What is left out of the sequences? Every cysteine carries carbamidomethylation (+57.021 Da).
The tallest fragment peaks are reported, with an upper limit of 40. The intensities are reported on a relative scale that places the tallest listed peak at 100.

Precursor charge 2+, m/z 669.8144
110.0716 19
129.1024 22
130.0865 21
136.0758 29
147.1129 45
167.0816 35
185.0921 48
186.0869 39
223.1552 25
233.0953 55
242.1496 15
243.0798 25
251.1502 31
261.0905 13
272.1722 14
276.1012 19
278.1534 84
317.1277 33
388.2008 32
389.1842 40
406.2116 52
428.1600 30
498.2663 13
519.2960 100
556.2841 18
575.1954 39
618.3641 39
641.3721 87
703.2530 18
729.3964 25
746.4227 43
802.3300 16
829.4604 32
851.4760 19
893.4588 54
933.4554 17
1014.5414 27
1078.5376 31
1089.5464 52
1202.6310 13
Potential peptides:
- EMGQM(ox)QVLQMK | 0.99
Modified residues: oxidation on M5
Formula: C54H95N15O18S3
Share of listed intensity explained: 69%
Cleavages seen: 8 of 10
Source protein: DNA repair protein RAD50 (RAD50, Q92878)
Location: 1044-1054
Organism: Homo sapiens
Observed mass: 1337.614 Da
Assigned peaks: 129.1024 -> y1-H2O; 130.0865 -> y1-NH3; 147.1129 -> y1; 186.0869 -> int(GQ); 233.0953 -> a2; 242.1496 -> int(LQ); 243.0798 -> b2-H2O; 261.0905 -> b2; 276.1012 -> int(QM(ox)); 278.1534 -> y2; 317.1277 -> int(MGQ); 388.2008 -> y3-H2O; 389.1842 -> y3-NH3; 406.2116 -> y3; 428.1600 -> b4-H2O; 519.2960 -> y4; 575.1954 -> b5-H2O; 618.3641 -> y5; 703.2530 -> b6-H2O; 729.3964 -> y6-NH3; 746.4227 -> y6; 802.3300 -> b7-H2O; 829.4604 -> y7-CH4SO; 893.4588 -> y7; 1014.5414 -> y9-CH4SO; 1078.5376 -> y9

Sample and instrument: The sample was taken from Homo sapiens. The sample: strain: HEK293T; material: cells; method: Q Exactive, data-dependent MS/MS. Enzymatic digestion was performed using trypsin. MS2 fragmentation method: HCD.